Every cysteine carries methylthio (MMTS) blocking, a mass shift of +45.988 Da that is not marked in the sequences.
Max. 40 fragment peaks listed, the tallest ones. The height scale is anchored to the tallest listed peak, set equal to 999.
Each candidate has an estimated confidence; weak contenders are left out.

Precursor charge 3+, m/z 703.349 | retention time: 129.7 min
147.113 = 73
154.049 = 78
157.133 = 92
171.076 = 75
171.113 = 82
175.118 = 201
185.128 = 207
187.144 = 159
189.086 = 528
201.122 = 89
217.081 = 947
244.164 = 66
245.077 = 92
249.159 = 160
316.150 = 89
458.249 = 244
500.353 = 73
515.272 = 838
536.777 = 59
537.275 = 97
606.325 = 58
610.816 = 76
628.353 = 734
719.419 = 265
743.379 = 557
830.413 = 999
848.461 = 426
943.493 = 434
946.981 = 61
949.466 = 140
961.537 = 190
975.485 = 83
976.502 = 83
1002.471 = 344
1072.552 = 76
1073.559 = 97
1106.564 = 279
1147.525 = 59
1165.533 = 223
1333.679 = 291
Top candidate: SEVDESKGGLYLSDIGPWR
Confidence in the match: secure
Calculated monoisotopic mass: 2107.0222 Da | Intensity explained: 72% | Backbone bonds with an ion: 11 of 18 | From protein: SEC14 cytosolic factor (SEC14, P24280) | Residues: 268-286 | Precursor neutral mass: 2107.025 Da
Labelled peaks:
  171.113 internal-GL
  175.118 y_1
  189.086 a_2
  201.122 internal-LS
  217.081 b_2
  245.077 internal-DE
  316.150 b_3
  458.249 y_3
  515.272 y_4
  628.353 y_5
  743.379 y_6
  830.413 y_7
  943.493 y_8
  1002.471 b_10
  1106.564 y_9
  1147.525 b_11-H2O
  1165.533 b_11
  1333.679 y_12

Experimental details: In terms of species, the sample is from Saccharomyces cerevisiae. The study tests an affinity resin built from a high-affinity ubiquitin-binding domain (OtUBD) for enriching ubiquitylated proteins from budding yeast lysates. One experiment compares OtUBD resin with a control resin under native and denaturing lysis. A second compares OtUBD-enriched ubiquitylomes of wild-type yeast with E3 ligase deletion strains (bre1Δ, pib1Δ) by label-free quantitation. Conditions of this sample: material: whole cell lysate, affinity pulldown eluate; medium: YPD; time: mid-exponential phase. The proteins underwent trypsin digestion. The experiment used Q Exactive as its mass spectrometer.